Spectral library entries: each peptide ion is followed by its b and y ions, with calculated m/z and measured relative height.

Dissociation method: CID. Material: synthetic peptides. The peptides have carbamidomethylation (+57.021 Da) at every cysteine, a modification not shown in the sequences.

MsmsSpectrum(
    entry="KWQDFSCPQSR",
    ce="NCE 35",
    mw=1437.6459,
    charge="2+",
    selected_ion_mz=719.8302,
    mz=[262.151,315.182,324.150,353.171,390.210,441.200,443.240,476.703,487.262,498.714,525.229,558.267,562.743,589.258,632.774,647.293,655.783,705.336,734.325,792.367,881.393,952.398,996.420,1049.451,1124.479,1177.510,1264.542,1310.558],
    intensity=[4,14,1,1,2,1,8,1,57,1,1,41,1,1,1,42,18,12,53,7,100,16,80,1,72,3,3,44],
    annotation=["y2","b2","y5++","b5++","y3","y7++","b3","b7++","y4","y8++","b8++","b4","y9++","b9++","b10++","y5","y10++","b5","y6","b6","y7","b7","y8","b8","y9","b9","b10","y10"]
)

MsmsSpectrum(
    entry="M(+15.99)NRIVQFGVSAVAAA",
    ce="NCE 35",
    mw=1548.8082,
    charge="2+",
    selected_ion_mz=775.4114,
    mz=[232.129,262.086,331.198,402.235,418.187,453.237,481.747,489.267,531.271,531.282,588.335,610.316,630.339,645.357,659.850,695.369,701.894,730.888,758.398,792.425,905.466,920.484,962.488,1019.552,1061.556,1132.636,1148.588,1219.625,1288.737,1318.694,1389.731],
    intensity=[1,1,1,2,1,1,2,2,3,3,4,9,6,6,28,33,5,100,20,2,5,3,1,2,6,2,2,3,1,1,1],
    annotation=["y3","b2","y4","y5","b3","b7++","b8++","y6","b4","b9++","y7","b11++","b5","y8","b12++","b13++","y14++","b14++","b6","y9","b7","y10","b8","y11","b9","y12","b10","b11","y13","b12","b13"]
)

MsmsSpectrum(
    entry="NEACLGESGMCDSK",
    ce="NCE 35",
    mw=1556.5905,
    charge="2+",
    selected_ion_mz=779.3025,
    mz=[234.145,244.093,315.130,349.172,457.173,475.161,509.202,542.226,588.245,622.241,640.243,645.266,657.760,697.264,722.281,784.296,861.341,913.339,918.362,970.360,1049.403,1083.445,1209.433,1243.475,1314.512,1324.460,1411.492],
    intensity=[3,8,17,7,4,11,19,1,22,16,9,6,17,27,3,5,8,17,3,100,10,32,5,37,30,9,7],
    annotation=["y2","b2","b3","y3","y8++","b4","y4","y10++","b5","y11++","y5","b6","y12++","y6","y13++","y7","b8","y8","b9","y9","b10","y10","b11","y11","y12","b12","b13"]
)

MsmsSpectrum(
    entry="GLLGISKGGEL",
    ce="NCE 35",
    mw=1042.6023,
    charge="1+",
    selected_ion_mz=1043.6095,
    mz=[318.166,341.218,375.187,454.302,503.282,541.334,590.314,669.429,703.398,726.451,760.420,783.472,873.504,912.515,986.588],
    intensity=[1,7,1,13,21,20,44,11,6,24,25,19,20,100,1],
    annotation=["y3","b4","y4","b5","y5","b6","y6","b7","y7","b8","y8","b9","y9","b10","y10"]
)

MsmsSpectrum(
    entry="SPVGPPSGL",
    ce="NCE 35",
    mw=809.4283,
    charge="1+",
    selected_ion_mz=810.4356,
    mz=[276.155,284.160,341.182,373.208,438.235,470.261,527.282,535.287,622.320,626.351,679.341,723.404],
    intensity=[1,1,1,16,5,100,90,2,11,15,12,7],
    annotation=["y3","b3","b4","y4","b5","y5","y6","b6","b7","y7","b8","y8"]
)